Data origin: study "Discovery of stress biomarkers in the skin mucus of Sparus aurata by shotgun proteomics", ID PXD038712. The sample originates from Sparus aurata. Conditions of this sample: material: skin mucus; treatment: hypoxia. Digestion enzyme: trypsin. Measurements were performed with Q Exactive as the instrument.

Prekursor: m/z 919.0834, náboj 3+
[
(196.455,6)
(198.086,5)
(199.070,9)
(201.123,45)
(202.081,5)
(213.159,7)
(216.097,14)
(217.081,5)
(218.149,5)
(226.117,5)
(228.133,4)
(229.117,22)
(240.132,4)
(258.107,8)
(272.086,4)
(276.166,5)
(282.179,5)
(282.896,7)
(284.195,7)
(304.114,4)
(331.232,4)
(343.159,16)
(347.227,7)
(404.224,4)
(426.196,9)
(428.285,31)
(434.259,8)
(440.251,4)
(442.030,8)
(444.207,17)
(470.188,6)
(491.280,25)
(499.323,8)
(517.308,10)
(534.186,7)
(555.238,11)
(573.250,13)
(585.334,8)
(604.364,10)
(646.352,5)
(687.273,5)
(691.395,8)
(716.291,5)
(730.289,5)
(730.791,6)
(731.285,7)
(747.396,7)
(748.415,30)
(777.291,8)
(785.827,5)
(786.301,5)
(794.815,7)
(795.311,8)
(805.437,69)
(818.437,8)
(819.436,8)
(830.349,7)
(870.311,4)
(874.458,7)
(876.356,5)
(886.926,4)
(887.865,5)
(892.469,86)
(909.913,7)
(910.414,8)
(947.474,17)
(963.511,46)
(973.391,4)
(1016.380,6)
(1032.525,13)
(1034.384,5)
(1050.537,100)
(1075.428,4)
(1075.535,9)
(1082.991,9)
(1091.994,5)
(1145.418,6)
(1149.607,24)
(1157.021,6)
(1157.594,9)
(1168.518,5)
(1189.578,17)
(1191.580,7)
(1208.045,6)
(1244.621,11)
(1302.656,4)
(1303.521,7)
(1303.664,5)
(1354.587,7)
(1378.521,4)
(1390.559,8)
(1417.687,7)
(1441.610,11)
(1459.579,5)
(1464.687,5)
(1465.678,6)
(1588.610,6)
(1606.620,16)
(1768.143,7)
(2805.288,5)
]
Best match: DLNTEQEDDKDSSEVSASGGSLGSSLK, 99%
Mods: none
Molecular formula: C109H179N31O52
Calculated mass: 2754.2315 Da
Precursor mass error: -1.1 ppm
Intensity explained: 64%
Backbone bonds with an ion: 18 of 26
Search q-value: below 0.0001
Species: Sparus aurata
Residues the ladder does not order: D1-L2, Q6-E7, D8-D11, S13-E14, S25-K27
Peak labels: y12 1050.537 | y10 892.469 | y9 805.437 | y11 963.511 | a2 201.123 | y8 748.415 | y5 491.280 | y13 1149.607 | b2 229.117 | b4 444.207 | b3 343.159 | b14 1606.620 | int(NT) 216.097 | y12-H2O 1032.525 | b5 573.250 | b5-H2O 555.238 | y6 604.364 | int(SE-H2O) 199.070 | b4-H2O 426.196 | y22-H2O++ 1082.991 | b14-NH3++ 795.311 | b12 1390.559 | y4 434.259 | y7 691.395 | int(EQ) 258.107 | y3 347.227 | b11 1303.521 | b7 830.349 | b14-H2O++ 794.815 | y10-H2O 874.458 | b14-H2O 1588.610 | b13-H2O++ iso1 730.791 | b16-H2O++ 887.865 | int(NT-H2O) 198.086 | int(SGG) 202.081 | y22++ 1091.994 | int(SE) 217.081 | b12-NH3++ 687.273 | b13-H2O++ 730.289 | b13-H2O 1459.579 | int(SSE) 304.114 | int(LN) 228.133
Looks chimeric with: SPSM(ox)DLNQEATELQTR (2+), giving y2 276.166 | y3 404.224 | y4 517.308 | b5 534.186 | y5 646.352 | y6 747.396 | y7 818.437 | y8 947.474 | y9 1075.535 | y10 1189.578 | y11 1302.656 | y12 1417.687